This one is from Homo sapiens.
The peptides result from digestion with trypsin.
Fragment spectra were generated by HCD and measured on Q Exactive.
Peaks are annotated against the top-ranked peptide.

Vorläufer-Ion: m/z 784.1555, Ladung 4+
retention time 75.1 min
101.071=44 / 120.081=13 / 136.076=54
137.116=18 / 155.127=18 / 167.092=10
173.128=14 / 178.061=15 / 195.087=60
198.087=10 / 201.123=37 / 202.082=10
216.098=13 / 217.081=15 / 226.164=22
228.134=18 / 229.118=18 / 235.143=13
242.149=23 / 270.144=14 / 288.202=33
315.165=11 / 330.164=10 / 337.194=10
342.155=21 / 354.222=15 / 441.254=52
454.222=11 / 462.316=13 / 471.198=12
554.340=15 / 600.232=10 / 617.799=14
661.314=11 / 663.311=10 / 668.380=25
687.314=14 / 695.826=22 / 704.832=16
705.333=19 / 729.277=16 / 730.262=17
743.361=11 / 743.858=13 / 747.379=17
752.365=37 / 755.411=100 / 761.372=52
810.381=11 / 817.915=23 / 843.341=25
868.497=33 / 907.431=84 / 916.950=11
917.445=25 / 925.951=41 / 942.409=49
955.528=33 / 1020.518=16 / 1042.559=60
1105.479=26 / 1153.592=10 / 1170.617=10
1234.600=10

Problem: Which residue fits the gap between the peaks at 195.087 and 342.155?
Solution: It works out to 147.068, which fits phenylalanine (F) (residue mass 147.068).

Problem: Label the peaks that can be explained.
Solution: 101.071 immonium Q | 120.081 immonium F | 137.116 y1-H2O | 155.127 y1 | 167.092 a2 | 173.128 LS-CO internal | 195.087 b2 | 198.087 QS-H2O internal | 201.123 LS internal | 202.082 SN internal | 216.098 QS internal | 217.081 TD internal | 226.164 y2 | 228.134 NL internal | 229.118 DL internal | 242.149 QL internal | 315.165 ISN internal | 330.164 ITD internal | 337.194 y3-NH3 | 342.155 b3 | 354.222 y3 | 441.254 y4 | 471.198 b4 | 554.340 y5 | 617.799 b10^2 | 661.314 b11^2 | 668.380 y6 | 695.826 b12-H2O^2 | 704.832 b12^2 | 705.333 b12^2 isotope | 729.277 b6 | 752.365 b13-H2O^2 | 755.411 y7 | 761.372 b13^2 | 817.915 b14^2 | 868.497 y8 | 916.950 b16-H2O^2 | 917.445 b16-NH3^2 | 925.951 b16^2 | 955.528 y9 | 1042.559 y10 | 1153.592 y11-NH3 | 1170.617 y11 | 1234.600 b10

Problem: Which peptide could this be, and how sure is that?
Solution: {"GHFEEEK(+8.01)QQLSSLITDLQSSISNLSQAK(+8.01)": "99%"}

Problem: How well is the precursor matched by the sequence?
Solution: The calculated m/z equals 784.1550; accordingly, the error equals +0.6 ppm.

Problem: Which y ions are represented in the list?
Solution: y1, y2, y3, y4, y5, y6, y7, y8, y9, y10 and y11.